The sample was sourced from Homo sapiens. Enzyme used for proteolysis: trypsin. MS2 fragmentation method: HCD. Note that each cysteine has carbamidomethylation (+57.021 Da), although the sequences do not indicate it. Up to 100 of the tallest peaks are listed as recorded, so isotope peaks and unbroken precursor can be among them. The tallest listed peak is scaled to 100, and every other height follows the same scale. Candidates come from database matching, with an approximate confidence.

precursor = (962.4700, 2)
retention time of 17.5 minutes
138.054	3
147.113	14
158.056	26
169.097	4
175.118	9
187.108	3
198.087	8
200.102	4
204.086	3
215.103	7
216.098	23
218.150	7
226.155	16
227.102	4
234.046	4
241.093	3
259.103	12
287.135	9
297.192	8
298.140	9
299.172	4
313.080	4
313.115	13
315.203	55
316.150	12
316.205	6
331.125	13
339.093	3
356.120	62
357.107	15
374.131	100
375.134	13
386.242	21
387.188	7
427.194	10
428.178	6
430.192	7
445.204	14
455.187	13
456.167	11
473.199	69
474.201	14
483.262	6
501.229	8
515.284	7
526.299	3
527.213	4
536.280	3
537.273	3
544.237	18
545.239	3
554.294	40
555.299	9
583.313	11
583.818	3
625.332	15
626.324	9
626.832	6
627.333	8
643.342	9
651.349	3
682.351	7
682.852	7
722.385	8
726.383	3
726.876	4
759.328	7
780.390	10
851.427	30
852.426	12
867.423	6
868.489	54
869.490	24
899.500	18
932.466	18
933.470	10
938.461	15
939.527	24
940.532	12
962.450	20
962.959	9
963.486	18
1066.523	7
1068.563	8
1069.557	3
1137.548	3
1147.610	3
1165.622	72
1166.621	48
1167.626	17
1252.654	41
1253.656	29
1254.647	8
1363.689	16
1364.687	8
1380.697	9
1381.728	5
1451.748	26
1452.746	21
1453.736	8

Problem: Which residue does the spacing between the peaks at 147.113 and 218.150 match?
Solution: Delta = 71.037; match: alanine (A) (residue mass 71.037).

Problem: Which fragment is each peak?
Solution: 147.113 = y1; 218.150 = y2; 315.203 = y3; 386.242 = y4; 515.284 = y5; 643.342 = y6; 868.489 = y8; 939.527 = y9; 1068.563 = y10; 1165.622 = y11; 583.313 = y11++; 1252.654 = y12; 1451.748 = y14; 726.383 = y14++; 158.056 = b1; 259.103 = b2; 374.131 = b3; 473.199 = b4; 544.237 = b5; 759.328 = b7; 297.192 = y3-H2O; 625.332 = y6-H2O; 1147.610 = y11-H2O; 1363.689 = y13-NH3; 682.351 = y13-NH3++; 241.093 = b2-H2O; 356.120 = b3-H2O; 357.107 = b3-NH3; 455.187 = b4-H2O; 527.213 = b5-NH3; 445.204 = a4; 169.097 = int(AP); 187.108 = int(DV-CO); 198.087 = int(QS-H2O); 200.102 = int(AQ); 215.103 = int(DV); 216.098 = int(QS); 226.155 = int(PK); 227.102 = int(PE); 287.135 = int(AQS); 298.140 = int(PEA); 299.172 = int(VAQ); 316.150 = int(TDV); 387.188 = int(TDVA); 554.294 = int(PKQEA); 651.349 = int(PEAPKQ); 316.205 = y3 M+1; 375.134 = b3 M+1; 474.201 = b4 M+1; 545.239 = b5 M+1; 555.299 = int(PKQEA) M+1; 583.818 = y11++ M+1; 682.852 = y13-NH3++ M+1; 869.490 = y8 M+1; 940.532 = y9 M+1; 1166.621 = y11 M+1; 1167.626 = y11 M+2; 1253.656 = y12 M+1; 1364.687 = y13-NH3 M+1; 1452.746 = y14 M+1

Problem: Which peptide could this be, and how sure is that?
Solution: [Carbamyl]-NTDVAQSPEAPKQEAPAK [0.99]

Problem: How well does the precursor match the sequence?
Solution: Theoretical m/z 962.4740; mass error -4.1 ppm.

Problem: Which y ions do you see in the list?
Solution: y1, y2, y3, y4, y5, y6, y8, y9, y10, y11, y12 and y14.

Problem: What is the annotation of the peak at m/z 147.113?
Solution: m/z 147.113 is identified as y1, representing the last residue (K), charge 1+.